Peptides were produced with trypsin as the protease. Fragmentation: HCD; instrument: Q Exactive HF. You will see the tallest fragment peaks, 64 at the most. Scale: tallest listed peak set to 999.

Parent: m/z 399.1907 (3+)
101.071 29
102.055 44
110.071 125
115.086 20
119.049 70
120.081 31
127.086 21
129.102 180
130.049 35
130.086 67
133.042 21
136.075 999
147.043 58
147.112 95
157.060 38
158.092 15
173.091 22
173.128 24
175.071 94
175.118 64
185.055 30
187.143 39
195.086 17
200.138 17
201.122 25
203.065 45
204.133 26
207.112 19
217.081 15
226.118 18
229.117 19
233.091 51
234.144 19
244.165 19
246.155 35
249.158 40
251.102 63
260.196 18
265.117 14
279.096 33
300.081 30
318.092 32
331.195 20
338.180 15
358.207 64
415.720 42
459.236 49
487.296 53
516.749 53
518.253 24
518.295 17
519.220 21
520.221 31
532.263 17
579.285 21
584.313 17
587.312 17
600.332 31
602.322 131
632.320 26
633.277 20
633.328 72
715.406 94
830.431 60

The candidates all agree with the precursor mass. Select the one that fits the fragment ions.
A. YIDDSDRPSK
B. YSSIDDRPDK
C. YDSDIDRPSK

Option C: YDSDIDRPSK.

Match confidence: 0.99
Fragment ions: 129.102 is y1-18 | 130.086 is y1-17 | 136.075 is Y immonium | 147.112 is y1 | 175.071 is int. DS-28 | 185.055 is int. DS-18 | 201.122 is int. DI-28 | 203.065 is int. DS | 229.117 is int. DI | 234.144 is y2 | 251.102 is a2 | 279.096 is b2 | 300.081 is int. DSD-18 | 318.092 is int. DSD | 331.195 is y3 | 358.207 is y6^2+ | 415.720 is y7^2+ | 459.236 is y8^2+ | 487.296 is y4 | 516.749 is y9^2+ | 584.313 is y5-18 | 602.322 is y5 | 715.406 is y6 | 830.431 is y7